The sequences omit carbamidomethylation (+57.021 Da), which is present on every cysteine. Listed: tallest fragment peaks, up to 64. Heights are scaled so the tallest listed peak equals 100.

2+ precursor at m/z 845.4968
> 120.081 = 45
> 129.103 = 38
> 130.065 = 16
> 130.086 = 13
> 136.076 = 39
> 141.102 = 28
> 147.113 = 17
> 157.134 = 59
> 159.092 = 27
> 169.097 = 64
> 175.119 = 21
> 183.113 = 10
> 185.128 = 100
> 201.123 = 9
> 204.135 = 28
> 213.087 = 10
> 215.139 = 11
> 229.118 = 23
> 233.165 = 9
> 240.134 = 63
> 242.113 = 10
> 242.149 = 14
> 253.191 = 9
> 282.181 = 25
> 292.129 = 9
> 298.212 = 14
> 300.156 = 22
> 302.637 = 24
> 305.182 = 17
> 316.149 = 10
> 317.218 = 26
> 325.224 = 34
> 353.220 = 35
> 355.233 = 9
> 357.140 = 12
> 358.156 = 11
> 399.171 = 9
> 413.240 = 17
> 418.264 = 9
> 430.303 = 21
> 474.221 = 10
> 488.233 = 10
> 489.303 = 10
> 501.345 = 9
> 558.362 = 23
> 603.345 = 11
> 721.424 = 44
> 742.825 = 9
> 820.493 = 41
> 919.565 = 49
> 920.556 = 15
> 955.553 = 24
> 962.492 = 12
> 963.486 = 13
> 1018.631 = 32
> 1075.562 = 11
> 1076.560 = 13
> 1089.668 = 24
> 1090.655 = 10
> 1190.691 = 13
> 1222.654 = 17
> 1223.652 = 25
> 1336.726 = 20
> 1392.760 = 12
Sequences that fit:
1. LALDSTAVVVYGALLGK | high
Modifications: none
Formula: C78H132N18O23
Theoretical neutral mass: 1688.9713 Da
Precursor mass error: +4.6 ppm
Share of listed intensity explained: 49%
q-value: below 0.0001
Protein: COP9 signalosome complex subunit 6 (EmuJ_000331200, A0A068Y0F5)
Organism: Echinococcus multilocularis
Observed mass: 1688.979 Da
Ions assigned: [(129.103, "y1-H2O"), (130.086, "y1-NH3"), (136.076, "Imm-Y"), (147.113, "y1"), (157.134, "a2"), (185.128, "b2"), (201.123, "internal LD-CO"), (204.135, "y2"), (229.118, "internal LD"), (242.149, "internal GAL"), (292.129, "internal YGA"), (298.212, "b3"), (300.156, "internal ALD"), (316.149, "internal LDS"), (317.218, "y3"), (355.233, "internal GALL"), (413.240, "b4"), (430.303, "y4"), (501.345, "y5"), (558.362, "y6"), (721.424, "y7"), (820.493, "y8"), (919.565, "y9"), (1018.631, "y10"), (1089.668, "y11")]

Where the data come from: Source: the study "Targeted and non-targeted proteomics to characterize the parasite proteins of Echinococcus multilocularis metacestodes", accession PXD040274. The analysed material came from Echinococcus multilocularis. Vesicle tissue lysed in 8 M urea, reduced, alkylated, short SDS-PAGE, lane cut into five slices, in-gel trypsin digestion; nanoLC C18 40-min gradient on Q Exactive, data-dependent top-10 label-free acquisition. Sample conditions: material: metacestode vesicle tissue; method: nanoLC C18, Q Exactive, data-dependent label-free. The proteins had been digested by trypsin. MS2 fragmentation method: HCD.